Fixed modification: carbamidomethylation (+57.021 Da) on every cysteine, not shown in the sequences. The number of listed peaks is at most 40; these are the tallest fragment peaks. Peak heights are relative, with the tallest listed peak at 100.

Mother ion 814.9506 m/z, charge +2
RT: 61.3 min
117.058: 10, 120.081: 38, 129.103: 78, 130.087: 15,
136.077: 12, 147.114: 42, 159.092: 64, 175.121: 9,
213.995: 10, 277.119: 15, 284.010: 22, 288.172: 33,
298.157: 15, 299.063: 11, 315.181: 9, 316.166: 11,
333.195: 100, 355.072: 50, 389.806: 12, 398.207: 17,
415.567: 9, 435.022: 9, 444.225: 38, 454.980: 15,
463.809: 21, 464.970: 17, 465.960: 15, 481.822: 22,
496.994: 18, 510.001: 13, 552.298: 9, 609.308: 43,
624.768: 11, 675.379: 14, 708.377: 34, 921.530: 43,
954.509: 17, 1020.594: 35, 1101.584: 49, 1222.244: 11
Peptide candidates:
1. KSAQLFFVVFEWK (prob. 99%)
Chemical formula: C82H117N17O18
Monoisotopic mass: 1627.8762 Da
Matched intensity: 64%
Bond coverage: 6 of 12
From protein: Proton-activated chloride channel (PACC1, Q9H813)
Precursor neutral mass: 1627.887 Da
Peaks accounted for:
333.195	y2
129.103	y1-H2O
159.092	imm. W
1101.584	y8
921.530	b8
609.308	y4
147.114	y1
120.081	imm. F
444.225	y3-H2O
1020.594	b9
708.377	y5
398.207	b4-NH3
954.509	y7
130.087	y1-NH3
277.119	int(FE)
316.166	y2-NH3
315.181	y2-H2O

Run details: The sample was prepared from Homo sapiens. Digest: trypsin. Fragmentation = HCD.